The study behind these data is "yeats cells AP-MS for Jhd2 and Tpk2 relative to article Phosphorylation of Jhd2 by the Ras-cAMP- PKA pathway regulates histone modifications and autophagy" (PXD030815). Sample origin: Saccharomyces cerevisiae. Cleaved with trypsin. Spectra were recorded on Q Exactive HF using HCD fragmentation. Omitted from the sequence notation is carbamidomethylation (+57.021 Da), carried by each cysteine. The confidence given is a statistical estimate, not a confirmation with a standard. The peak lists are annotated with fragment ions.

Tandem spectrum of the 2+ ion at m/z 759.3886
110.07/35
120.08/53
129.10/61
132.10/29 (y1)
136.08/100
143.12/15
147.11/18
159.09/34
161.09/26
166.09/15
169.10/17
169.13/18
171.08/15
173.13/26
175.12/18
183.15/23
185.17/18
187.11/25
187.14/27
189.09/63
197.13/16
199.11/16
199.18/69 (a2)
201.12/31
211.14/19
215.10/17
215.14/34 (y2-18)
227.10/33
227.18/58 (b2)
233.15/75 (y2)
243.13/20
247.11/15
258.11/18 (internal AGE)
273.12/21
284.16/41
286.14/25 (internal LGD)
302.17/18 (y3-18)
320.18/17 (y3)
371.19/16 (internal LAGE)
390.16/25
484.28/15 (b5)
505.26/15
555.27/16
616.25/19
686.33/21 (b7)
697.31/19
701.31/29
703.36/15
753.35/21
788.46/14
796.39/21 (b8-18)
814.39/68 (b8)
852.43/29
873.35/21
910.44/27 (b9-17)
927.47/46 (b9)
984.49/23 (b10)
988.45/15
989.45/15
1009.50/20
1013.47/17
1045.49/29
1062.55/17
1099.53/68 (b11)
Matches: {"ILAGESDQLGDVSTL": 0.99}
Modified residues: none | Formula: C64H108N16O26 | Theoretical neutral mass: 1516.7621 Da | Error: +0.4 ppm | Backbone bonds with an ion: 10 of 14 | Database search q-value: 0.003 | Protein: Acetyl-coenzyme A synthetase 1 (ACS1, Q01574) | Position in protein: 684-698 | Cleavage: one end was not made by the enzyme | Order taken from the database: A3-E5, S6-D7